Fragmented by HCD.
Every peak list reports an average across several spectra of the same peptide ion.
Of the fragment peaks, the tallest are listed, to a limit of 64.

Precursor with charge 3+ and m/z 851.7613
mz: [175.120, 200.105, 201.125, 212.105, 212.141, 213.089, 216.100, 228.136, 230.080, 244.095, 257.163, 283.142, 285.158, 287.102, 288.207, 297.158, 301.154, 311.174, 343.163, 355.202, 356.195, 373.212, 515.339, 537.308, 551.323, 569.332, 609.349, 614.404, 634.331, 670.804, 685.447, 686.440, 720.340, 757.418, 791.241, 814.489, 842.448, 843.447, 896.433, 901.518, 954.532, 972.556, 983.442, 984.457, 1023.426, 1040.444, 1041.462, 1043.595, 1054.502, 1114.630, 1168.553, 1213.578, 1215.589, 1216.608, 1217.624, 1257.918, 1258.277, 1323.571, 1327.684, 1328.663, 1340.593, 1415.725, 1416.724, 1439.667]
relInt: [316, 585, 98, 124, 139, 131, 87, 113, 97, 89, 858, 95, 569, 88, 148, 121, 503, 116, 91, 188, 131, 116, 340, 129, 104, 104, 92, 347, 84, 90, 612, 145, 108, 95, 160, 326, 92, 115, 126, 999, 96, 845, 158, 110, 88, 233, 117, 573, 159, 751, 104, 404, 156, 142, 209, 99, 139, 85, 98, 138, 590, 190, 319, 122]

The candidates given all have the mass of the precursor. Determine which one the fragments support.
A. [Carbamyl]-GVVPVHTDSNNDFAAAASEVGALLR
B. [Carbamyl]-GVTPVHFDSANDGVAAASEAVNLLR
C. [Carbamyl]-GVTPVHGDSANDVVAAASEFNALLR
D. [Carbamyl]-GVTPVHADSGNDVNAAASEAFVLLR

B
Number of matched b and y ions: 4 for A, 20 for B, 7 for C and 5 for D.

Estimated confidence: 0.99
Matched peaks:
- y1, 175.120
- b2, 200.105
- int. VT, 201.125
- int. NL, 228.136
- int. ND, 230.080
- b3-H2O, 283.142
- int. AVN, 285.158
- int. NDG, 287.102
- y2, 288.207
- b3, 301.154
- int. DGVA, 343.163
- y4, 515.339
- y5, 614.404
- b6, 634.331
- b13++, 670.804
- y6, 685.447
- y6 13C, 686.440
- b14++, 720.340
- y7, 814.489
- b8, 896.433
- y8, 901.518
- y9-H2O, 954.532
- y9, 972.556
- y10, 1043.595
- b10, 1054.502
- y11, 1114.630
- b11, 1168.553
- b13-NH3, 1323.571
- b13, 1340.593
- b14, 1439.667